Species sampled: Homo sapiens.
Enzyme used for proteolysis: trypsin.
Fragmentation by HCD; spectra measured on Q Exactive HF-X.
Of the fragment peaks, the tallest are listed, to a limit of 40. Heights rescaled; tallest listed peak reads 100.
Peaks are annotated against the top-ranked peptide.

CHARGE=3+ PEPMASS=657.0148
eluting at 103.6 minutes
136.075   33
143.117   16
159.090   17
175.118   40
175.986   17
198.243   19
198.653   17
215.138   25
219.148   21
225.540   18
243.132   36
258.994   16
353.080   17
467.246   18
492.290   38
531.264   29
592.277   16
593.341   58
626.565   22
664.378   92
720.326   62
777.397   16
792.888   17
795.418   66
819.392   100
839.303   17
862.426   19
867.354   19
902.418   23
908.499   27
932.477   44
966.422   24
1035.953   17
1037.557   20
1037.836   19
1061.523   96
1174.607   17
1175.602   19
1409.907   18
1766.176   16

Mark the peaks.
y1 +R: 175.118
y4 +GFL: 492.290
y5 +T: 593.341
y6 +A: 664.378
y7 +M: 795.418
y8 +L: 908.499
y9 +E: 1037.557
b6: 720.326
b7 +V: 819.392
b8 +L: 932.477
b9 +E: 1061.523
b9^2: 531.264
b10 +L: 1174.607
y7-H2O: 777.397
y15-H2O^2: 862.426
int LE-CO: 215.138
int LE: 243.132
b10 isotope: 1175.602

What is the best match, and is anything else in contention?
RATFDEVLELMATGFLR
Posterior probability: 0.99